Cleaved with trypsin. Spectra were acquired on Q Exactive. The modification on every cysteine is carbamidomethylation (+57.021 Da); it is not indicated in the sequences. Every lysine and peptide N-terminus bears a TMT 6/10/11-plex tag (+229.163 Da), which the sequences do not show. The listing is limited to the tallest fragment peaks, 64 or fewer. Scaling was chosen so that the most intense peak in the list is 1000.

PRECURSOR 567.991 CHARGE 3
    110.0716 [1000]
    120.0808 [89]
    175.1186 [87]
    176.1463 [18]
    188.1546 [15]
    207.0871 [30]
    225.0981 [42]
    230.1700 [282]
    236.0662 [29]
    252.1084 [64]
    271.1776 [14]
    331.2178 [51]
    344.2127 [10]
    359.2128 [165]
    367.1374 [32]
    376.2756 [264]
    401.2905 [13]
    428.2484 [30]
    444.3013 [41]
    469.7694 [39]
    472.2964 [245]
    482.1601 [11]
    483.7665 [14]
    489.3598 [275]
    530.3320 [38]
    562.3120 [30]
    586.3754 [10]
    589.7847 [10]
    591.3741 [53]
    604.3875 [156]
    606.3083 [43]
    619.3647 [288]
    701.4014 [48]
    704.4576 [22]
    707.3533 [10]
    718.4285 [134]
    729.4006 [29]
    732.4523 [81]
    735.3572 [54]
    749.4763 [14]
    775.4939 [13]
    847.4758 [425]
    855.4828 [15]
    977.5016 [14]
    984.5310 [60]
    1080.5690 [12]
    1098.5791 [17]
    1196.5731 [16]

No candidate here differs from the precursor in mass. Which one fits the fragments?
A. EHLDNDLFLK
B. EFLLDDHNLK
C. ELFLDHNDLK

Answer: C
Ion types: b and y; matched: 3 for A, 8 for B and 13 for C.

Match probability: 99%
Peak identities: 110.07 (Imm-H), 847.48 (b5), 619.36 (b3), 230.17 (whole tag), 489.36 (y2), 376.28 (y1), 472.30 (b2), 359.21 (b1), 604.39 (y3), 718.43 (y4), 120.08 (Imm-F), 732.45 (b4), 252.11 (int. HN), 984.53 (b6), 591.37 (a3), 331.22 (a1), 701.40 (y4-NH3), 444.30 (a2), 367.14 (int. DHN), 428.25 (y5 2+), 562.31 (prec-NH3 3+), 704.46 (a4), 1098.58 (b7), 1196.57 (b8-NH3), 855.48 (y5), 483.77 (b6-H2O 2+), 1080.57 (b7-H2O), 482.16 (int. DHND), 586.38 (y3-H2O)